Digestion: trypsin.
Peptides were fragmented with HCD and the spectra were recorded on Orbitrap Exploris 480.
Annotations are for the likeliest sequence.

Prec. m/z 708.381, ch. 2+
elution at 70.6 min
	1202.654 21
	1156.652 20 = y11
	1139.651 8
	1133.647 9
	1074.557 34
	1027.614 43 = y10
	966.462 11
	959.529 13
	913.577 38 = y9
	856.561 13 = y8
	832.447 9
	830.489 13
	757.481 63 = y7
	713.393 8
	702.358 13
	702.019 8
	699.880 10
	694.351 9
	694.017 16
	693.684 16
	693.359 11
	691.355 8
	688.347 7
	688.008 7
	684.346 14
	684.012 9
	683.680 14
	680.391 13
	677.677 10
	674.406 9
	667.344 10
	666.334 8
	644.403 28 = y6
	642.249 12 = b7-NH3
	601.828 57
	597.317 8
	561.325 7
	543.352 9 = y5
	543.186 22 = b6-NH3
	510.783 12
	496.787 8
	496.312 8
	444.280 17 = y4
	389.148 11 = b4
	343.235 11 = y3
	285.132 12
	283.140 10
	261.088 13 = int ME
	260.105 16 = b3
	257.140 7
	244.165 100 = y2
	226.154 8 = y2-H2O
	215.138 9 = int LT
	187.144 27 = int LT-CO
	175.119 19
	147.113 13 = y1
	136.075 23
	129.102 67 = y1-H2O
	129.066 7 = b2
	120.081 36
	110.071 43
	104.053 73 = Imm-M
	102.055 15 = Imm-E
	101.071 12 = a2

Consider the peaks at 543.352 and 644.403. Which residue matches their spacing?
Subtraction gives 101.051, which matches the residue mass of threonine (T) (101.048).

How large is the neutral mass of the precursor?
It comes to 1414.747 Da, via (m/z − 1.00728) × 2.

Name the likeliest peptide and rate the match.
AGMENGVLTVTVPK
Confidence: 0.99

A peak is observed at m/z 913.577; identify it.
That's y9 at m/z 913.577, in other words the last 9 residues (GVLTVTVPK), charge 1+.